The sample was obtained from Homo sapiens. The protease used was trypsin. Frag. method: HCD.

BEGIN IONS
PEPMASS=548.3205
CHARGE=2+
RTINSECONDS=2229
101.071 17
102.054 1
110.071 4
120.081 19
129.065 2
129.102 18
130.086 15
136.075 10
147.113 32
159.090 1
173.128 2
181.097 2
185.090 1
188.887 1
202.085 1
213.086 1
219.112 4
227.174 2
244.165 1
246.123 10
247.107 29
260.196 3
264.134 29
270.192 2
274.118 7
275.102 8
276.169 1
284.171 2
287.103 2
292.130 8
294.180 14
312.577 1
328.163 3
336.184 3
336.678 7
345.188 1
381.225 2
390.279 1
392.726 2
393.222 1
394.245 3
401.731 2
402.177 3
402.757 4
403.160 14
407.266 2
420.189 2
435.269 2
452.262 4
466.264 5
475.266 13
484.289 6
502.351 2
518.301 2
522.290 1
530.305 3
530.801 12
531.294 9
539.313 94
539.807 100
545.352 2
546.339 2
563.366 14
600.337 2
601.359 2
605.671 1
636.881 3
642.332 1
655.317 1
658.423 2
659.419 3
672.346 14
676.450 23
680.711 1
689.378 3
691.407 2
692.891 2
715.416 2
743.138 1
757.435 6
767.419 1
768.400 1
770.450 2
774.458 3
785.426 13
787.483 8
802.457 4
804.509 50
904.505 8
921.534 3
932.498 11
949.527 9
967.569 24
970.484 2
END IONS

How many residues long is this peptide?
Residues: 8.

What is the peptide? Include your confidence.
QYQLRLFK
Est. probability: 0.99
Other candidates: none in contention

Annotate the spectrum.
prec-NH3^2 539.807
prec-H2O^2 539.313
y6 804.509
y1 147.113
a2 264.134
y7 967.569
y5 676.450
Imm-F 120.081
y1-H2O 129.102
a1 101.071
y1-NH3 130.086
b5-NH3 672.346
b3-NH3 403.160
y4 563.366
y2 294.180
b6-NH3 785.426
b7^2 475.266
b7-NH3 932.498
Imm-Y 136.075
b7 949.527
y6-NH3 787.483
b2-NH3 275.102
b2 292.130
b5-NH3^2 336.678
b2-H2O 274.118
y7^2 484.289
b7-H2O^2 466.264
b6 802.457
y6^2 402.757
y6-NH3^2 394.245
y5-NH3 659.419
b5 689.378
b3-H2O 402.177
a7 921.534
a6 774.458
b5-H2O^2 336.184
y4-NH3 546.339
b6-H2O^2 392.726
b3 420.189
y3 407.266
b6^2 401.731
y4-H2O 545.352
int(LR) 270.192
b5^2 345.188
b6-NH3^2 393.222
y2-H2O 276.169

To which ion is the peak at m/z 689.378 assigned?
m/z 689.378 = b5; the first 5 residues (QYQLR), charge 1+.

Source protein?
Prostaglandin G/H synthase 1 (PTGS1, P23219), residues 240 to 247.